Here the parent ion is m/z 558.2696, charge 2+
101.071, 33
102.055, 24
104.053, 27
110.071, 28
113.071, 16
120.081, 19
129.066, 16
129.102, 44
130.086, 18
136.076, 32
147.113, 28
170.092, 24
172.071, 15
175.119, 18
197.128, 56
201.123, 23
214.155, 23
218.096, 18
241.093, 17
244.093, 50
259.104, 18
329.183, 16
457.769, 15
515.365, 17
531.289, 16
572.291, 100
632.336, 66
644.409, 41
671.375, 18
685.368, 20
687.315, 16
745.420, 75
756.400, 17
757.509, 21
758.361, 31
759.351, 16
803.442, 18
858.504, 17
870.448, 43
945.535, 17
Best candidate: NMNALYFSR (secure)
Mods: none | Elemental formula: C49H74N14O14S | Calculated monoisotopic mass: 1114.5230 Da | Precursor mass error: +1.5 ppm | Bonds covered: 4 of 8 | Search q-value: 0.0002 | Order taken from the database: N1-M2, L5-S8
Identified fragments: 104.053 -> imm. M, 120.081 -> imm. F, 136.076 -> imm. Y, 175.119 -> y1+, 218.096 -> a2+, 685.368 -> y5+, 756.400 -> y6+, 870.448 -> y7+

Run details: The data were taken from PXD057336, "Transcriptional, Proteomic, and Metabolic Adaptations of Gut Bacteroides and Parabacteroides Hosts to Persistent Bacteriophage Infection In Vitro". enzyme=trypsin. Fragment spectra were generated by HCD and measured on Orbitrap Exploris 480.